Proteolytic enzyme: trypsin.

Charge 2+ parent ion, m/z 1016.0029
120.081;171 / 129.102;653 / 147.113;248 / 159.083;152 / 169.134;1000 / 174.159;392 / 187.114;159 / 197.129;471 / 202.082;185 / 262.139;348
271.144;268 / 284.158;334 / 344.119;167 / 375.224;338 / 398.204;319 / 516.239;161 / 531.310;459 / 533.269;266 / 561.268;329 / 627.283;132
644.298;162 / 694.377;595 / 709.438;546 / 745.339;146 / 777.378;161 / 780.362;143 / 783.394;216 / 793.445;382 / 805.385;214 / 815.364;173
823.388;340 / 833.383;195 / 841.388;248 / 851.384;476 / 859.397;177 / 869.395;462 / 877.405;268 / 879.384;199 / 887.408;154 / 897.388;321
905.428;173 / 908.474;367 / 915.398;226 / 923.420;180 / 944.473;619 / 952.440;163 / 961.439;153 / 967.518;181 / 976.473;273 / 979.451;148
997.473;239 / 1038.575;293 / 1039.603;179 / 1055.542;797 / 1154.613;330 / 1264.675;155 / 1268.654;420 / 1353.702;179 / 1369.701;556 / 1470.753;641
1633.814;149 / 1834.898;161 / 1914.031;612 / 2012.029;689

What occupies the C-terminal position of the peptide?
It is lysine (K).

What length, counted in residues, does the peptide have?
It contains 18 residues.

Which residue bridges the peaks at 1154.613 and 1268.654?
It works out to 114.041, which fits asparagine (N) (residue mass 114.043).

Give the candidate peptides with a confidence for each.
PVSNYTTNVFDVYGVIDK (0.99)

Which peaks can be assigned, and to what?
y1 at 147.113, y2 at 262.139, y3 at 375.224, y5 at 531.310, y6 at 694.377, y7 at 793.445, y8 at 908.474, y9 at 1055.542, y10 at 1154.613, y11 at 1268.654, y12 at 1369.701, y13 at 1470.753, y14 at 1633.814, y16 at 1834.898, b2 at 197.129, b3 at 284.158, b4 at 398.204, b5 at 561.268, b8 at 877.405, b9 at 976.473, y1-18 at 129.102, b8-18 at 859.397, a2 at 169.134, a5 at 533.269, int(SN) at 202.082, imm F at 120.081

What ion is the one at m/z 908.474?
m/z: 908.474 | Ion: y8 | Description: the last 8 residues (DVYGVIDK), charge 1+

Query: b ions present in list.
b2, b3, b4, b5, b8 and b9.

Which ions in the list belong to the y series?
y1, y2, y3, y5, y6, y7, y8, y9, y10, y11, y12, y13, y14 and y16.

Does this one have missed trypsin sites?
None.